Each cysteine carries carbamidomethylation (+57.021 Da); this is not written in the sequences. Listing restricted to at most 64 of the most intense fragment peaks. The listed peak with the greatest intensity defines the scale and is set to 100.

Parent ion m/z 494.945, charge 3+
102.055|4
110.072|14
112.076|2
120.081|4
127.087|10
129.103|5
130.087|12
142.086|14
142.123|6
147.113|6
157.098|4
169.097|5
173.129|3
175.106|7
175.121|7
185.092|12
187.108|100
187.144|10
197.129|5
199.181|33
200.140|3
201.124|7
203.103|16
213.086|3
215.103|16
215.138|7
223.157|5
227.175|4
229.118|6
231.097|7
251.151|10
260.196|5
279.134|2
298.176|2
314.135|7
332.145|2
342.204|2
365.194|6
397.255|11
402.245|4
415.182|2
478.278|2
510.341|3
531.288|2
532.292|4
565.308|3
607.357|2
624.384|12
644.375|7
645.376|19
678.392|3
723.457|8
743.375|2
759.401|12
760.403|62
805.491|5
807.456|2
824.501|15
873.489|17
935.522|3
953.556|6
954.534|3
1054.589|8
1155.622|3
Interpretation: DVITTETVNLHLK
Confidence: 0.99
Molecular formula: C65H111N17O22
Calculated mass: 1481.8090 Da
Cleavages seen: 9 of 12
Protein: PTS system transporter subunit IIA (TPE_0440, S6A2S9)
Fragment assignments: [(102.055, "immonium E"), (110.072, "immonium H"), (129.103, "y1-H2O+"), (130.087, "y1-NH3+"), (147.113, "y1+"), (187.108, "a2+"), (215.103, "b2+"), (260.196, "y2+"), (314.135, "TTE-H2O internal"), (332.145, "TTE internal"), (365.194, "NLH internal"), (397.255, "y3+"), (478.278, "NLHL internal"), (510.341, "y4+"), (607.357, "y5-NH3+"), (624.384, "y5+"), (723.457, "y6+"), (824.501, "y7+"), (935.522, "y8-H2O+"), (1054.589, "y9+")]

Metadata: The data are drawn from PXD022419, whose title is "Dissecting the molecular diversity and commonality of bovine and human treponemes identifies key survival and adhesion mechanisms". The peptides result from digestion with trypsin. The experiment used Q Exactive as its mass spectrometer.